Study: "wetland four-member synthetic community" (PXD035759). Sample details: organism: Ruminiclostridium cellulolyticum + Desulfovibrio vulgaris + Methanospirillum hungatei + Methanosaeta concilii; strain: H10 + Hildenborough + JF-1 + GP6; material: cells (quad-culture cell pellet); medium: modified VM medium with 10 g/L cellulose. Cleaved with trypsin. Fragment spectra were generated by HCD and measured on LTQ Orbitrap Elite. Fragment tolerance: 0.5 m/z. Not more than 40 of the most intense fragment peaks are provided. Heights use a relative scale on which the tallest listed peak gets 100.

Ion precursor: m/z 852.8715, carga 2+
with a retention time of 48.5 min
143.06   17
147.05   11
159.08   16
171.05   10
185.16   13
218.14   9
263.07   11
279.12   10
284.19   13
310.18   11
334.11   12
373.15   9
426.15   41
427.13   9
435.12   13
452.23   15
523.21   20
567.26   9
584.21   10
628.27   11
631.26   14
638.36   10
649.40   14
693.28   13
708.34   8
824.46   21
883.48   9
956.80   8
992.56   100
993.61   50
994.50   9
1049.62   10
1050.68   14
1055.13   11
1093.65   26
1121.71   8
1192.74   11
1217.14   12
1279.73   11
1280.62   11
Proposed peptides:
1) YDM[Oxidation]WTPAWN[Deamidated]ASFAK: firm
Modified residues: oxidation on M3 and deamidation on N9 | Calculated mass: 1703.7290 Da | Error: -0.3 ppm | Protein match: Extracellular solute-binding protein family 1 (Ccel_2112, B8I424) | Precursor neutral mass: 1703.728 Da | Order not fixed by the main ion series: Y1-D2, P6-A7, S11-F12
Assignments: y1 (147.05); Imm-W (159.08); y2 (218.14); b2 (279.12); b3 (426.15); b3+i (427.13); y4 (452.23); y5 (523.21); a4 (584.21); y6 (638.36); y7 (824.46); y9 (992.56); y9+i (993.61); y10 (1093.65); y11 (1279.73); y11+i (1280.62)